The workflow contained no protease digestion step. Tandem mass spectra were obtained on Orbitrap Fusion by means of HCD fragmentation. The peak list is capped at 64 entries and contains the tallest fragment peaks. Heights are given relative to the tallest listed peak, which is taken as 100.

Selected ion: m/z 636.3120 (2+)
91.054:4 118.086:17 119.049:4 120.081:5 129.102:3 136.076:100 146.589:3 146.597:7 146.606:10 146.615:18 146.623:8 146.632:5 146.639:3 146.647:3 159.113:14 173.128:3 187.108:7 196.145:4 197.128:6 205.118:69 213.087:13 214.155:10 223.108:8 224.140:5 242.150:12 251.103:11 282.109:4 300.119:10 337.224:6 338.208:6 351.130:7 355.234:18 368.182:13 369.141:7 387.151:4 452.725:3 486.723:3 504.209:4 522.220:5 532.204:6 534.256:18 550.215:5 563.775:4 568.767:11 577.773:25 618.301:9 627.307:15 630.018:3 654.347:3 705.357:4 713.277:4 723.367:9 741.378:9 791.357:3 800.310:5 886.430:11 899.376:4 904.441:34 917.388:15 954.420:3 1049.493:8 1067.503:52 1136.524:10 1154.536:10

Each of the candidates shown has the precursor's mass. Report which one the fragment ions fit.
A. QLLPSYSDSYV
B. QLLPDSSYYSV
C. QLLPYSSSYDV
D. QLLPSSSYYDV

(B)
How many b and y ions match? 7 for A, 11 for B, 5 for C and 5 for D.

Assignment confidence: 0.99
Peaks accounted for:
y1+ 118.086
imm(Y) 136.076
y2-H2O+ 187.108
y2+ 205.118
PD internal 213.087
a2+ 214.155
SY-CO internal 223.108
b2-H2O+ 224.140
b2+ 242.150
SY internal 251.103
PDS-H2O internal 282.109
PDS internal 300.119
b3-H2O+ 337.224
b3-NH3+ 338.208
b3+ 355.234
y3+ 368.182
PDSS internal 387.151
PDSSY internal 550.215
prec-H2O++ 627.307
b6+ 654.347
PDSSYY internal 713.277
b7-H2O+ 723.367
b7+ 741.378
b8-H2O+ 886.430
y8-H2O+ 899.376
b8+ 904.441
y8+ 917.388
b9-H2O+ 1049.493
b9+ 1067.503
b10-H2O+ 1136.524
b10+ 1154.536